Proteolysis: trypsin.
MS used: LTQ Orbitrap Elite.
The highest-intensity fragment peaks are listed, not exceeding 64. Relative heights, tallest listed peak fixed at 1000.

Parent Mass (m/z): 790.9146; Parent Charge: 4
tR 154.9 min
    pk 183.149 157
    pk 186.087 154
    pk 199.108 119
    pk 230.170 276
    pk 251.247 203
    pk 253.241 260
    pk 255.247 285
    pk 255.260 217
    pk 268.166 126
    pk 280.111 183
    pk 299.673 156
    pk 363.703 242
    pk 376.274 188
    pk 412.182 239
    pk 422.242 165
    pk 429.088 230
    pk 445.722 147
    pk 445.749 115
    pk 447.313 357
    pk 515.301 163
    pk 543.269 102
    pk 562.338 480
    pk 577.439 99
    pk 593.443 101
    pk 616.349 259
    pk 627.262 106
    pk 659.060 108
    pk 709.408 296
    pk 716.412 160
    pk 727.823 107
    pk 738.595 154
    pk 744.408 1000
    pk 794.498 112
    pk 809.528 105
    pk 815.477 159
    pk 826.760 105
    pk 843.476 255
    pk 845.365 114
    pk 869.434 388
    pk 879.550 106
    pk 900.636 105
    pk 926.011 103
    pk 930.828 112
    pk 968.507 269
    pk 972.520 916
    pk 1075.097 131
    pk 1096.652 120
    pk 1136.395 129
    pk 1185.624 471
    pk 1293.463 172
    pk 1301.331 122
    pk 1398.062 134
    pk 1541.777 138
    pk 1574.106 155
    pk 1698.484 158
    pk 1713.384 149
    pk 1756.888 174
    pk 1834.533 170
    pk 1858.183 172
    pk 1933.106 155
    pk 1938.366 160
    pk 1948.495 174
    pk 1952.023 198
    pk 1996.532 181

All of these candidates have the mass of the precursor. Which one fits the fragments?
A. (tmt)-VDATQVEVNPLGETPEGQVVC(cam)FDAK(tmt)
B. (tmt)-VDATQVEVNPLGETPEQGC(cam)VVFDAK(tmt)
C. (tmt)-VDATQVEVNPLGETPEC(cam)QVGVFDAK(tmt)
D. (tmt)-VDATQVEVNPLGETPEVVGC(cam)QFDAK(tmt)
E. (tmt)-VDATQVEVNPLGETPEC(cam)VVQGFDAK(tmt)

A: (tmt)-VDATQVEVNPLGETPEGQVVC(cam)FDAK(tmt).

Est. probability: 99%
Peak annotations:
| m/z | ion |
|---|---|
| 744.408 | b5 |
| 972.520 | b7 |
| 562.338 | y3 |
| 1185.624 | b9 |
| 869.434 | y5 |
| 447.313 | y2 |
| 709.408 | y4 |
| 230.170 | whole tag |
| 968.507 | y6 |
| 616.349 | b4 |
| 843.476 | b6 |
| 412.182 | int(PEGQ) |
| 376.274 | y1 |
| 515.301 | b3 |
| 716.412 | a5 |
| 815.477 | a6 |
| 268.166 | int(PLG) |